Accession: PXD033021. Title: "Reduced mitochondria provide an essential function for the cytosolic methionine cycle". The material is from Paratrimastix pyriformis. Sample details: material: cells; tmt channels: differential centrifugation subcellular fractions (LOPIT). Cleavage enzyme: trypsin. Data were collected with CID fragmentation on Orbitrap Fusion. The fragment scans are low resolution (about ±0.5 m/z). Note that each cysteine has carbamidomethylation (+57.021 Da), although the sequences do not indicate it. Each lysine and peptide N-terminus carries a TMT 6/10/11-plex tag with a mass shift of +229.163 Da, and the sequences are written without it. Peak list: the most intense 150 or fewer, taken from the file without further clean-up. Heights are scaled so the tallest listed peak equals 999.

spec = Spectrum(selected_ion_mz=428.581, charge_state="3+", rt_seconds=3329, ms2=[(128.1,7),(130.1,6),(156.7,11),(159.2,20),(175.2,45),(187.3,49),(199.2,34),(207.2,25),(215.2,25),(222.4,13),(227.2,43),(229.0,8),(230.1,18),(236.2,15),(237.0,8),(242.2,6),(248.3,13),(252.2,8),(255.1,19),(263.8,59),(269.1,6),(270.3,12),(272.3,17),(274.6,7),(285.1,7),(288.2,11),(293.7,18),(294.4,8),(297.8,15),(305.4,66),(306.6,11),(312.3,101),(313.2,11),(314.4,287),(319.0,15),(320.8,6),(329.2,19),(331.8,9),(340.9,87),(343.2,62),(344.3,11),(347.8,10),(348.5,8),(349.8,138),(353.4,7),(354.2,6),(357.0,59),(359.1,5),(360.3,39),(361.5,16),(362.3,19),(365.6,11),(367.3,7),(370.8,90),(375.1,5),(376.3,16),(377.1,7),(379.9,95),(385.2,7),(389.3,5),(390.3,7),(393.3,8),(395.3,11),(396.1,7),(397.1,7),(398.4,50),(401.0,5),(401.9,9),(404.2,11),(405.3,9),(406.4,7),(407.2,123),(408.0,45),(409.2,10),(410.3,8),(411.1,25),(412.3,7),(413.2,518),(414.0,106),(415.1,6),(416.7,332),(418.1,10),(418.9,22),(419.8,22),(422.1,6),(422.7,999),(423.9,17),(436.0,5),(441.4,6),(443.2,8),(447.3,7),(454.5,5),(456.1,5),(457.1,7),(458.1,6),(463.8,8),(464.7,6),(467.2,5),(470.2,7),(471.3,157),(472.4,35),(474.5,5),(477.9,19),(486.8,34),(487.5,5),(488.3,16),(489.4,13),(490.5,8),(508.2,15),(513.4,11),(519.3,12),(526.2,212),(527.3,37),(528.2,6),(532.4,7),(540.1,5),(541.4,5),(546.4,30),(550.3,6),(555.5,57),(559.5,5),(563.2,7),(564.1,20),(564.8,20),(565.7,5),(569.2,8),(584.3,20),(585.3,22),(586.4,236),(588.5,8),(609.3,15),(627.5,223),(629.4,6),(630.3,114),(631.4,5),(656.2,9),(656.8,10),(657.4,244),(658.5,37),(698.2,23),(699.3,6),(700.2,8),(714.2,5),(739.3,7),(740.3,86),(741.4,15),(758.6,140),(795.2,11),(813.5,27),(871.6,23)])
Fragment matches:
- 175.2: y1 +R
- 312.3: y2 +H
- 413.2: y3 +T
- 207.2: y3++
- 526.2: y4 +L
- 263.8: y4++
- 627.5: y5 +T
- 314.4: y5++
- 349.8: y6++ +A
- 813.5: y7 +N[+0.9840]
- 407.2: y7++
- 343.2: b1 +L
- 586.4: b3 +QN[+0.9840]
- 657.4: b4 +A
- 758.6: b5 +T
- 379.9: b5++
- 871.6: b6 +L
- 555.5: b8++ +TH
- 340.9: y6-H2O++
- 370.8: b5-H2O++
- 471.3: b2 or y8++
- 422.7: precursor-H2O+++
- 414.0: y3 isotope
- 527.3: y4 isotope
- 658.5: b4 isotope
Best candidate: LQN[+0.9840]ATLTHR 0.95
Molecular formula: C52[13C]4H95N16[15N]O17; Theoretical neutral mass: 1282.7196 Da; Intensity explained: 66%; Bonds covered: 8 of 8; Protein: Small nuclear ribonucleoprotein Sm D3 (PAPYR_3121, A0ABQ8UPX6); Taxon: Paratrimastix pyriformis; Observed mass: 1282.721 Da; Stretches of unproven order: none